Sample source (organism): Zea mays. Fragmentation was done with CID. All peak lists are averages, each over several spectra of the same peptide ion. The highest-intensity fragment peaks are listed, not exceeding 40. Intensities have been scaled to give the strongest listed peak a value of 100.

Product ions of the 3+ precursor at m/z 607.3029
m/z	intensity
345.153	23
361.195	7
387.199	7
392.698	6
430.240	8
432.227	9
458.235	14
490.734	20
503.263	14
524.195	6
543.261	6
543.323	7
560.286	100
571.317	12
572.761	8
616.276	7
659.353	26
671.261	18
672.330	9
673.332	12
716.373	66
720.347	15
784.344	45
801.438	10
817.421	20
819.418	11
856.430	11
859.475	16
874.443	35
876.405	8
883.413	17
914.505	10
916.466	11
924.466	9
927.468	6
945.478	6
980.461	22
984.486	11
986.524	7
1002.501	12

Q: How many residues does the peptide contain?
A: A total of 18 residues.

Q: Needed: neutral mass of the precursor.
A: 1818.887 Da, i.e. (m/z − 1.00728) × 3.

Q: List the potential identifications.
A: LAC[+57.0215]LLSC[+57.0215]GAGTGVGAAWR (prob. 99%)

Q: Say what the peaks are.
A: 361.195 = y2, 432.227 = y3, 503.263 = y4, 560.286 = y5, 659.353 = y6, 716.373 = y7, 817.421 = y8, 874.443 = y9, 945.478 = y10, 1002.501 = y11, 345.153 = b3, 458.235 = b4, 571.317 = b5, 543.261 = y5-NH3, 856.430 = y9-H2O, 927.468 = y10-H2O, 984.486 = y11-H2O, 572.761 = y12-H2O(2+), 616.276 = y13-H2O(2+), 430.240 = a4, 543.323 = a5, 387.199 = int(C[+57.0215]LL)

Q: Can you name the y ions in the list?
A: y2, y3, y4, y5, y6, y7, y8, y9, y10 and y11.